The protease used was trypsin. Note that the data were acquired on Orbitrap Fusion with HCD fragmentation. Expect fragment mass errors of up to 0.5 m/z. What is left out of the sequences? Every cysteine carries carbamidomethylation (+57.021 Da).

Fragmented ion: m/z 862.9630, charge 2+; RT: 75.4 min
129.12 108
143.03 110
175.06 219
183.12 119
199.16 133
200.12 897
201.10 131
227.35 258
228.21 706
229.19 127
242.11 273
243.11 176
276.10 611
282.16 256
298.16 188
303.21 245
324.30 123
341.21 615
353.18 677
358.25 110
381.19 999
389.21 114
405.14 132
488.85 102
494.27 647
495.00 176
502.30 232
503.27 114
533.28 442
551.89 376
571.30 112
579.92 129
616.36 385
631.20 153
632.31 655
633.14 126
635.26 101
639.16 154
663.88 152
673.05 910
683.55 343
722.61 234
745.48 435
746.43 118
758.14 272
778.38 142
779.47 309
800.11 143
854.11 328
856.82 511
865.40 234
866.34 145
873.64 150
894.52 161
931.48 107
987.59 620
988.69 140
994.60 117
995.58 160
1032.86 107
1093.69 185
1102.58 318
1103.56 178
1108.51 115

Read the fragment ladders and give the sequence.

Given a precursor m/z of 862.9630 and a charge of 2+, the neutral mass equals 1723.911 Da.

y series, read from the C-terminus, beginning at water plus a proton (19.018):
y1 175.06: +156.04 = R
y2 276.10: +101.04 = T
y3 405.14: +129.04 = E
y4 533.28: +128.14 = K/Q
y5 632.31: +99.03 = V
y6 745.48: +113.17 = L/I
y7 873.64: +128.16 = K/Q
y 987.59: +113.95 = perhaps N, or G + G
y 1102.58: +114.99 = D
The last y ion falls 622.34 short of MH+, which corresponds to a gap that this step does not resolve

b ions read from the N-terminal end; the starting point is a proton (1.007):
b 282.16: +281.15 = a gap that this step does not resolve
b 381.19: +99.03 = V
b 494.27: +113.08 = L/I
b 1093.69: +599.42 = a gap that this step does not resolve

From b 494.27, y 1102.58 and the neutral mass: 129.08 = E

From these steps alone: <gap 281.15>VLED<gap 113.95>(K/Q)LV(K/Q)ETR. I and L are not distinguished.

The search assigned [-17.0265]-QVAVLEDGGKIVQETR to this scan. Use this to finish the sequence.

281.15 Da is [-17.0265]-QVA, whose residues add up to 281.138.
113.95 Da is GG, whose residues add up to 114.043.
Its calculated mass is 1723.910 Da, and the precursor gives 1723.911.

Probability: 99%
Annotated peaks: {"175.06": "y1+ +R", "276.10": "y2+ +T", "405.14": "y3+ +E", "533.28": "y4+ +Q", "632.31": "y5+ +V", "745.48": "y6+ +I", "873.64": "y7+ +K", "987.59": "y9+ +GG", "1102.58": "y10+ +D", "551.89": "y10++", "616.36": "y11++ +E", "673.05": "y12++ +L", "722.61": "y13++ +V", "758.14": "y14++ +A", "282.16": "b3+ +[-17.0265]-QVA", "381.19": "b4+ +V", "494.27": "b5+ +L", "1093.69": "b11+", "778.38": "b8-NH3+", "183.12": "a2+", "353.18": "a4+", "854.11": "parent-H2O++", "633.14": "y5+ isotope", "746.43": "y6+ isotope", "988.69": "y9+ isotope", "1103.56": "y10+ isotope"}